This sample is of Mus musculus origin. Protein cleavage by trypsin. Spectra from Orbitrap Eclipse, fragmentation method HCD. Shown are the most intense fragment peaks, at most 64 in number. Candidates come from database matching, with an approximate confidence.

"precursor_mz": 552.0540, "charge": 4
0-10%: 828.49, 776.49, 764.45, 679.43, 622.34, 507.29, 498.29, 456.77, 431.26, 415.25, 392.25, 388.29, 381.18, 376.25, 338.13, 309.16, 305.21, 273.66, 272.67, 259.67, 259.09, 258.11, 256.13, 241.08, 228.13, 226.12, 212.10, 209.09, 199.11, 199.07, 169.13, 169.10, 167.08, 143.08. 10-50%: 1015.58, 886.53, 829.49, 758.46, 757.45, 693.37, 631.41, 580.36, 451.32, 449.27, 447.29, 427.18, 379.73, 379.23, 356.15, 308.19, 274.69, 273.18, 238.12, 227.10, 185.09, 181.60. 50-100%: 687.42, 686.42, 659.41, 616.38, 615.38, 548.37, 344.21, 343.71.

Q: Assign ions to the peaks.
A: 451.32 (y1), 548.37 (y2), 274.69 (y2++), 764.45 (y4), 449.27 (b2), 659.41 (b4), 886.53 (b6), 1015.58 (b7), 431.26 (b2-H2O), 631.41 (a4), 338.13 (internal EPE-H2O), 356.15 (internal EPE), 427.18 (internal PEEA), 305.21 (intact tag)

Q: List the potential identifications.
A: [TMTpro]-GSPIVQEPEEASEPK[TMTpro] (very strong, 99%)